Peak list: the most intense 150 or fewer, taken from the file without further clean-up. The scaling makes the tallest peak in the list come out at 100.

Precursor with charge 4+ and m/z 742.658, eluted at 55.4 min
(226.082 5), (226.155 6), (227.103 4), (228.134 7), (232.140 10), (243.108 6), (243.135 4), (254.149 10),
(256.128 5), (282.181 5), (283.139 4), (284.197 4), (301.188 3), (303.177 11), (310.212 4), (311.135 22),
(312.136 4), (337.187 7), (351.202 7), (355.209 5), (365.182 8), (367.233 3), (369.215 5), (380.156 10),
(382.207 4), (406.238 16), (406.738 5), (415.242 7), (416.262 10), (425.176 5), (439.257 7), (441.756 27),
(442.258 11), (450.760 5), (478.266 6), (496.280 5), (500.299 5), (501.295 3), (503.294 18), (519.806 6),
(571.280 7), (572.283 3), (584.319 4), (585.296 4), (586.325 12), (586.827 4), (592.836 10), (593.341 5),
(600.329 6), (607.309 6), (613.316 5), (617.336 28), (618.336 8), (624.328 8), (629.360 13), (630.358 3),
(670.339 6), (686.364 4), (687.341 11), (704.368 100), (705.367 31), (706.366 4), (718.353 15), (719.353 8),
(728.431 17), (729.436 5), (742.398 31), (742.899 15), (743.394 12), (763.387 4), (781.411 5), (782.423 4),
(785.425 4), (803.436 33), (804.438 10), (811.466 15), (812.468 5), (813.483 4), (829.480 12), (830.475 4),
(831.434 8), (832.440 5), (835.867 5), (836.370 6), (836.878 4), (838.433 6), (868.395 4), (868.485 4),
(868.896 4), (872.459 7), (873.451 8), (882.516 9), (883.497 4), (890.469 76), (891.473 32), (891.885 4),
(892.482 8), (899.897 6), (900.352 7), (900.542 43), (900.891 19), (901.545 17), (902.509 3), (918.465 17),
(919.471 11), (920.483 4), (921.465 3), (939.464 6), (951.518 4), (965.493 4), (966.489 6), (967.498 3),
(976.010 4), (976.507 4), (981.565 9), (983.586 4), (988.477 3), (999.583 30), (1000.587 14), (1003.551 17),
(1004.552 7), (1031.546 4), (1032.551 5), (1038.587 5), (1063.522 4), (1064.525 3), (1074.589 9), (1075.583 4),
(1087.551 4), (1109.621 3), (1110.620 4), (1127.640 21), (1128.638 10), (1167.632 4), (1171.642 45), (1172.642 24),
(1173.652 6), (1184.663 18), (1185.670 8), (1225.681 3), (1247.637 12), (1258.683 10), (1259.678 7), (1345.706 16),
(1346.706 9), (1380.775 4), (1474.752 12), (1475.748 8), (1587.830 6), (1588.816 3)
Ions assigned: y_2 +GR at 232.140, y_3 +A at 303.177, y_4 +L at 416.262, y_5 +S at 503.294, y_6 +N at 617.336, y_7 +S at 704.368, y_8 +V at 803.436, y_9 +S at 890.469, y_10 +I at 1003.551, y_11 +A at 1074.589, y_12 +P at 1171.642, y_12++ at 586.325, y_13 +S at 1258.683, y_14 +S at 1345.706, y_15 +E at 1474.752, y_16 +L at 1587.830, b_3 +KAT at 301.188, b_7 at 629.360, b_8 +V at 728.431, b_9 +T at 829.480, b_9++ at 415.242, b_10++ +A at 450.760, b_11 +V at 999.583, b_11++ at 500.299, b_12 +Q at 1127.640, b_13 +G at 1184.663, b_13++ at 592.836, b_15 +PV at 1380.775, y_7-H2O at 686.364, y_7-NH3 at 687.341, y_8-H2O at 785.425, y_9-H2O at 872.459, y_20-H2O++ at 976.010, b_9-H2O at 811.466, b_9-H2O++ at 406.238, b_10-H2O++ at 441.756, b_11-H2O at 981.565, b_12-H2O at 1109.621, b_12-NH3 at 1110.620, b_13-NH3 at 1167.632, b_13-NH3++ at 584.319, internal VQ at 228.134, internal LE at 243.135, internal GPV at 254.149, internal SPA at 256.128, internal PAI at 282.181, internal QGP at 283.139, internal PVL at 310.212, internal GPVL at 367.233, internal SPAI at 369.215, internal VQGP at 382.207, internal PVLE at 439.257, internal PVLESS at 613.316, b_9-H2O++ isotope at 406.738, b_10-H2O++ isotope at 442.258, y_12++ isotope at 586.827, b_13++ isotope at 593.341, y_6 isotope at 618.336, y_7 isotope at 705.367, y_7 2nd isotope at 706.366, b_8 isotope at 729.436, y_8 isotope at 804.438, b_9-H2O isotope at 812.468, b_9 isotope at 830.475, y_9 isotope at 891.473, y_9 2nd isotope at 892.482, y_20-H2O++ isotope at 976.507, b_11 isotope at 1000.587, y_10 isotope at 1004.552, y_11 isotope at 1075.583, b_12 isotope at 1128.638, y_12 isotope at 1172.642, y_12 2nd isotope at 1173.652, b_13 isotope at 1185.670, y_13 isotope at 1259.678, y_14 isotope at 1346.706, y_15 isotope at 1475.748
Suggested sequence: KATVTGAVTAVQGPVLESSPAISVSNSLAGR
Confidence in the match: high
Molecular formula: C127H219N37O44; Matched intensity: 65%; Cleavages seen: 23 of 30; Precursor neutral mass: 2966.603 Da

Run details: The biological source of the sample is Maribacter sp. MAR_2009_72. Experimental condition: strain: MAR_2009_72 (DSM 29384); material: cells; medium: HaHa_100V with 0.3 g/L casamino acids; treatment: galactose; dose: 2 g/L; time: harvest at OD600 0.25. The digest was prepared with trypsin. Mass spectrometer Q Exactive HF, fragmentation HCD.